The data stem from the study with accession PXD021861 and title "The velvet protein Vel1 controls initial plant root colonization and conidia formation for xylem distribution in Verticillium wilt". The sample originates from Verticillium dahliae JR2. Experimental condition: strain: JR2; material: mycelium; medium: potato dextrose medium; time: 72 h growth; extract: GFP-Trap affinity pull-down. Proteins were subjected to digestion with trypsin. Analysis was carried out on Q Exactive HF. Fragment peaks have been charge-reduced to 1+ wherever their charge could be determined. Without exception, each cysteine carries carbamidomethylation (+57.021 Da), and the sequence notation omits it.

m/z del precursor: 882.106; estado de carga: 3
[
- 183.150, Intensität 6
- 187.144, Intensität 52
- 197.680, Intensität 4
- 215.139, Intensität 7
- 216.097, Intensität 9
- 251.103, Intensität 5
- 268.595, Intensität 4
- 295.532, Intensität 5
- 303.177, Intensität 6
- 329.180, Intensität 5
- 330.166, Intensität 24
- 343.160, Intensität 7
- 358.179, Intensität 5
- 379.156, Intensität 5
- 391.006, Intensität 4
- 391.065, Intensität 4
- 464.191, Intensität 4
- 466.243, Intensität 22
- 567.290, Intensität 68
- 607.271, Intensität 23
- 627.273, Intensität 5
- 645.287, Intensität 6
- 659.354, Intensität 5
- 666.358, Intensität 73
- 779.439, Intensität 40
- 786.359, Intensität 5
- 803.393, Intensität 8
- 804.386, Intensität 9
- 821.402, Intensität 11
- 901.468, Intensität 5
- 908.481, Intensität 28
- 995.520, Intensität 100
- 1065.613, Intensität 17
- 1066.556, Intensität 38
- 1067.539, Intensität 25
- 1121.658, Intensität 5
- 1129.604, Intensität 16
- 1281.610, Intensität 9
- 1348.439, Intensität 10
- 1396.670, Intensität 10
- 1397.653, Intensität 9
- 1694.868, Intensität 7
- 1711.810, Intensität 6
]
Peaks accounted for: y2 = 303.177, y3 = 466.243, y4 = 567.290, y5 = 666.358, y6 = 779.439, y7 = 908.481, y8 = 995.520, y9 = 1066.556, y12 = 1396.670, b2 = 215.139, b3 = 330.166, b7 = 821.402, y19-H2O++ = 1067.539, b7-H2O = 803.393, b7-NH3 = 804.386, a2 = 187.144, internal-TN = 216.097, internal-TNL = 329.180, internal-NLD = 343.160
Likeliest peptide: TIDYTNLISNLDNTASEIVTYQR
Certainty: almost certain, 99%
Chemical formula: C114H182N30O42
Calculated mass: 2643.3028 Da
Bond coverage: 12 of 22
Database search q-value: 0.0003
Protein match: Protein CASP (BJF96_g9611, A0A2J8EUH4)